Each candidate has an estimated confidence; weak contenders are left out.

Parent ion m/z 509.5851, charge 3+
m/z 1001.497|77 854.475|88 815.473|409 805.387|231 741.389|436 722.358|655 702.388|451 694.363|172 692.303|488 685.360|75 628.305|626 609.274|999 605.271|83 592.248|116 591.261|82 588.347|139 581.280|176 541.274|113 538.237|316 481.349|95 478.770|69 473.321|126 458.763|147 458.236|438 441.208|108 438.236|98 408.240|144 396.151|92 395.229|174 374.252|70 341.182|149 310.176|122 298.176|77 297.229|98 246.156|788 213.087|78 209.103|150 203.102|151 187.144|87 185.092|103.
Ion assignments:
m/z 185.092: int. PD-CO
m/z 209.103: b2+
m/z 213.087: int. PD
m/z 246.156: y2+
m/z 441.208: y4-NH3+
m/z 458.236: y4+
m/z 538.237: b6+
m/z 541.274: y5-CH4SO+
m/z 581.280: a7+
m/z 591.261: b7-H2O+
m/z 592.248: b7-NH3+
m/z 605.271: y5+
m/z 609.274: b7+
m/z 628.305: y6-CH4SO+
m/z 692.303: y6+
m/z 694.363: a8+
m/z 722.358: b8+
m/z 741.389: y7-CH4SO+
m/z 805.387: y7+
m/z 854.475: y8-CH4SO+
Best hit: HAANSGAIISM[+15.9949]PDAR
Confidence in the match: 0.99
Alternative assignments: none close
Formula: C62H103N21O22S; Intensity explained: 69%; Bond coverage: 8 of 14; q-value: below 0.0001; Organism: Chlorobaculum tepidum

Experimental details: The sample was obtained from Chlorobaculum tepidum TLS. Label-free proteomics of the green sulfur bacterium Chlorobaculum tepidum at different metabolic states: sulfur production (10 h), start (20 h) and end (40 h) of sulfur consumption after incubation. Whole cell lysates and purified extracellular sulfur globules were analysed. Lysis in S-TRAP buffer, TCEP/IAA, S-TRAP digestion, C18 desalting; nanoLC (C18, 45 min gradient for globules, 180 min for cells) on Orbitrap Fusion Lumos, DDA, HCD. Experimental condition: material: whole cell lysate; time: 20 hours post incubation. Digest: trypsin. The experiment used HCD for fragmentation.